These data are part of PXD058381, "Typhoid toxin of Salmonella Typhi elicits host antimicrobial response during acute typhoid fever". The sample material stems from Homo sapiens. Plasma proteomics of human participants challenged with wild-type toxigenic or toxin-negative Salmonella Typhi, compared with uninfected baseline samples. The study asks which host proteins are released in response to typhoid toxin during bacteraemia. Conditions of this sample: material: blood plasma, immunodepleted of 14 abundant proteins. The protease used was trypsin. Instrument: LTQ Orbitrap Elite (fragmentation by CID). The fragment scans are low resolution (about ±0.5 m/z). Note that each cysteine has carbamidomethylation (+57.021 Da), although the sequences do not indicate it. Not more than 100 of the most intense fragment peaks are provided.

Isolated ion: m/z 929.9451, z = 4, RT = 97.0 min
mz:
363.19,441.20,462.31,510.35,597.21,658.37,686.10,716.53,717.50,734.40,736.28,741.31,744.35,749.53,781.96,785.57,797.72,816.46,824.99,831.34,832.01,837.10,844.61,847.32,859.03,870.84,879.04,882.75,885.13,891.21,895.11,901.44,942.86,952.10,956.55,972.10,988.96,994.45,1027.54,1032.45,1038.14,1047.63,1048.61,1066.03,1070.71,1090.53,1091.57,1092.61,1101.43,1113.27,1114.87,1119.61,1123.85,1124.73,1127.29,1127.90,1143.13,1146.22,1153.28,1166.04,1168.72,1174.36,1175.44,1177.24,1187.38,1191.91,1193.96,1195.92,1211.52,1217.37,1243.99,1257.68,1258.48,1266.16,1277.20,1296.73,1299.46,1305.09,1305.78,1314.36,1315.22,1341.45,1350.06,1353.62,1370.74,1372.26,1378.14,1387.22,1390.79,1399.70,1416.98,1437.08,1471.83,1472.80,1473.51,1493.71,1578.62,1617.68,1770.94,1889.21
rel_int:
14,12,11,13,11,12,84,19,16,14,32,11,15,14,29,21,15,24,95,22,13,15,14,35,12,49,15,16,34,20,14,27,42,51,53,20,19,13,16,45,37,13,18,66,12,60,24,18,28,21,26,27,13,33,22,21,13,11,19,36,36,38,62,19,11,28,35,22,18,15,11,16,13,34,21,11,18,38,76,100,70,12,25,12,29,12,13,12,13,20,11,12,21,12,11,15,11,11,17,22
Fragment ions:
m/z 1370.74: y12
m/z 686.10: y12^2
m/z 1471.83: y13
m/z 736.28: y13^2
m/z 956.55: y17^2
m/z 1168.72: y21^2
m/z 1217.37: y22^2
m/z 1314.36: y24^2
m/z 1350.06: y25^2
m/z 734.40: b7
m/z 510.35: b10^2
m/z 1090.53: b11
m/z 1187.38: b12
m/z 847.32: b17^2
m/z 952.10: b19^2
m/z 1123.85: b22^2
m/z 1174.36: b23^2
m/z 1091.57: b11+i
m/z 1472.80: y13+i
Sequence: KCSGTEASVVAPPPVVLLPDVETPSEEDCMFGNGK
Posterior probability: 0.90
Modified residues: only the fixed ones | Formula: C159H254N40O56S3 | Calculated mass: 3715.7420 Da | Intensity explained: 26% | Bonds covered: 11 of 34 | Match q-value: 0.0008 | Protein's organism: Homo sapiens | Measured neutral mass: 3715.751 Da